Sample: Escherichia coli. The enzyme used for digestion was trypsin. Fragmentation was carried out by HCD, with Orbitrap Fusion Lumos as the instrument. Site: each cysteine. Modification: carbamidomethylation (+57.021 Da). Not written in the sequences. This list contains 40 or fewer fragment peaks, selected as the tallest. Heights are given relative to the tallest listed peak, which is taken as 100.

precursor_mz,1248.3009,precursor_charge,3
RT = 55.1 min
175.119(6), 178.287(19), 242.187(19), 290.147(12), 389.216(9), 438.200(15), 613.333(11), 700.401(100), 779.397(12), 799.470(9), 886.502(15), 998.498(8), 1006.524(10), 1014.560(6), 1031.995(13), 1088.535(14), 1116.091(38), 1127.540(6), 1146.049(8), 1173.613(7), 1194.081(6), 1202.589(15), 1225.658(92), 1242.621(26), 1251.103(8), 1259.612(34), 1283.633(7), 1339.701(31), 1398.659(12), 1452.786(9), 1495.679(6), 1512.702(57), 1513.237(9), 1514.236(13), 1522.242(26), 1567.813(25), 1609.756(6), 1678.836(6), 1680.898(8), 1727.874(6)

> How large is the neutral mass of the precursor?
3741.881 Da, obtained as 3 × (m/z − 1.00728).

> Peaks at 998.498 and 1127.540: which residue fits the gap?
The peaks are 129.042 apart, matching glutamate (E) with residue mass 129.043.

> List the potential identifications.
GVSFEIEHVEK(fo)DNPPQDLIDLNPNQSVPTLVDR
Chance of being right: 90%

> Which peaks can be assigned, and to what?
175.119 [y(1)]; 290.147 [y(2)]; 389.216 [y(3)]; 438.200 [int PPQD]; 613.333 [y(11)²⁺]; 700.401 [y(6)]; 799.470 [y(7)]; 886.502 [y(8)]; 998.498 [b(9)]; 1014.560 [y(9)]; 1031.995 [b(18)²⁺]; 1088.535 [b(19)²⁺]; 1116.091 [y(20)²⁺]; 1127.540 [b(10)]; 1146.049 [b(20)²⁺]; 1194.081 [b(21)-NH3²⁺]; 1202.589 [b(21)²⁺]; 1225.658 [y(11)]; 1242.621 [precursor-NH3³⁺]; 1251.103 [b(22)-NH3²⁺]; 1259.612 [b(22)²⁺]; 1283.633 [b(11)]; 1339.701 [y(12)]; 1398.659 [b(12)]; 1452.786 [y(13)]; 1495.679 [b(13)-NH3]; 1512.702 [b(13)]; 1513.237 [b(27)-H2O²⁺]; 1522.242 [b(27)²⁺]; 1567.813 [y(14)]; 1609.756 [b(14)]; 1680.898 [y(15)]

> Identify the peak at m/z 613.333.
The signal at m/z 613.333 corresponds to y(11)²⁺, namely the last 11 residues (PNQSVPTLVDR), charge 2+.

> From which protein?
Stringent starvation protein A (sspA, P0ACA5), residues 33 to 65.